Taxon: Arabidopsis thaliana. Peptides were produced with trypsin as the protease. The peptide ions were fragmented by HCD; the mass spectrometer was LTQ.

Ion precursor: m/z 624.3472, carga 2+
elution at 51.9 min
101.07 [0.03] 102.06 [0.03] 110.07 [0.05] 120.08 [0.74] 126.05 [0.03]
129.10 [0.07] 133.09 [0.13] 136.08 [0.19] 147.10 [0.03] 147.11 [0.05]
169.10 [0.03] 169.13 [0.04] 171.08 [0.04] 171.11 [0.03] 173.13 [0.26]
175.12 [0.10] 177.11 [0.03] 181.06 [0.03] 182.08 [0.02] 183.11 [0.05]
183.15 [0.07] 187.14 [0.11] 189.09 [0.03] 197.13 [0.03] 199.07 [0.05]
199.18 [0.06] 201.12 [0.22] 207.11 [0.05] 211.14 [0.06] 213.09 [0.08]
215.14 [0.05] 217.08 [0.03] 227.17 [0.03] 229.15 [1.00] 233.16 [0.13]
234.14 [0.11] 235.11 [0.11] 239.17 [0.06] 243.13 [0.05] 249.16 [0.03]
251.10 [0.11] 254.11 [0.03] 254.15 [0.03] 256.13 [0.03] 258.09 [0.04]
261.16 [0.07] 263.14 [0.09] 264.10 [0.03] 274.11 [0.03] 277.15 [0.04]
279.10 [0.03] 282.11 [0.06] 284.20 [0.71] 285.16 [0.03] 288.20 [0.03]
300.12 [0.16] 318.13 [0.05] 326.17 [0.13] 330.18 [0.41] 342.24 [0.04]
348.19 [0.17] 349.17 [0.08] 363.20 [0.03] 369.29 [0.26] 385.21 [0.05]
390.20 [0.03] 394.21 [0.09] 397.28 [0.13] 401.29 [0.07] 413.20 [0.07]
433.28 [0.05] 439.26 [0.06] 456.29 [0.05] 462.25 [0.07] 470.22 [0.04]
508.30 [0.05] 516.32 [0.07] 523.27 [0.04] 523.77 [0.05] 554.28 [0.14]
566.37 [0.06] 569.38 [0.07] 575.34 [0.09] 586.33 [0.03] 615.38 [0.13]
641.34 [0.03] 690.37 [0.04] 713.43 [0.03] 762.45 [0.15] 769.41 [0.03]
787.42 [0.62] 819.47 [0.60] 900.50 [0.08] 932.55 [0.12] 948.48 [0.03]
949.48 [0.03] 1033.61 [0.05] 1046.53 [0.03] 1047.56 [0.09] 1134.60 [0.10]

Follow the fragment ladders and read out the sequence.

Neutral precursor mass: 1246.680 Da, from m/z 624.3472 at charge 2+.

We read the y series from the C-terminus, starting from water plus a proton (19.018):
y1 147.11: +128.09 = K
y2 234.14: +87.03 = S
y3 349.17: +115.03 = D
y4 462.25: +113.08 = L/I
y5 575.34: +113.09 = L/I
y6 690.37: +115.03 = D
y7 787.42: +97.05 = P
y8 900.50: +113.08 = L/I
y9 1047.56: +147.06 = F
y10 1134.60: +87.04 = S
Gap from the last y ion to MH+: 113.09 = L/I

b ladder from the N-terminus, baseline proton = 1.007:
b2 201.12: +200.11 = a gap that could be L/I + S, or T + V
b3 348.19: +147.07 = F

Answer: the peptide is ISFLPDILDSK, with calculated mass 1246.681 Da. The ladders do not distinguish L from I.

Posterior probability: 99%
Peak labels:
y1 147.11
y2 234.14
y3 349.17
y4 462.25
y5 575.34
y6 690.37
y7 787.42
y7^2+ 394.21
y8 900.50
y9 1047.56
y10 1134.60
b2 201.12
b3 348.19
y1-H2O 129.10
y7-H2O 769.41
y7-H2O^2+ 385.21
b2-H2O 183.11
b3-H2O 330.18
a2 173.13
int LPD 326.17
int LPDI 439.26
int PDILD 554.28
imm F 120.08